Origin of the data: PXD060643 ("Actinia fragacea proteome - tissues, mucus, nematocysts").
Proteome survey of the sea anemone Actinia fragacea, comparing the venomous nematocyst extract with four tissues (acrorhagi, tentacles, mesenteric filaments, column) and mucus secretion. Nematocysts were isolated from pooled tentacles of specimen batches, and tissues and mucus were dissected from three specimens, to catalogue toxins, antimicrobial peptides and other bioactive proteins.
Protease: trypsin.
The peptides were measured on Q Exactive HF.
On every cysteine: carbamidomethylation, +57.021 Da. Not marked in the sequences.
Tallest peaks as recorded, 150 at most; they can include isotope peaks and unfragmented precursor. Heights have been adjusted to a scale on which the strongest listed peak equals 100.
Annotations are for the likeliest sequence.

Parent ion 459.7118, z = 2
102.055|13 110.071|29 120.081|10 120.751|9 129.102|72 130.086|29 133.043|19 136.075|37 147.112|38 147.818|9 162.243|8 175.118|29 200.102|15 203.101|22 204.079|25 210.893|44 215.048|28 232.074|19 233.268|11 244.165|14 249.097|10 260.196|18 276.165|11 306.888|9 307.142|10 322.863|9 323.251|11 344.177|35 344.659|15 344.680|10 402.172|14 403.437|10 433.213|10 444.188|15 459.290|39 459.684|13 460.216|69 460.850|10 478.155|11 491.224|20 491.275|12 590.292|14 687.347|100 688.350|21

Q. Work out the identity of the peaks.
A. y1 +K 147.112; y2 +P 244.165; y4 +CS 491.224; y5 +V 590.292; y6 +P 687.347; y6 2+ 344.177; b2 +AC 232.074; y1-H2O 129.102; y1-NH3 130.086; a2 204.079; int PVCS 444.188; immonium C(cam) 133.043; y6 2+ M+1 344.680; y6 M+1 688.350

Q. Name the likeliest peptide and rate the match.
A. ACPVCSPK
Estimated probability: 99%

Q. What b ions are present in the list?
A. b2.

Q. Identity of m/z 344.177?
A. The peak at m/z 344.177 belongs to y6 2+, i.e. the last 6 residues (PVCSPK), charge 2+.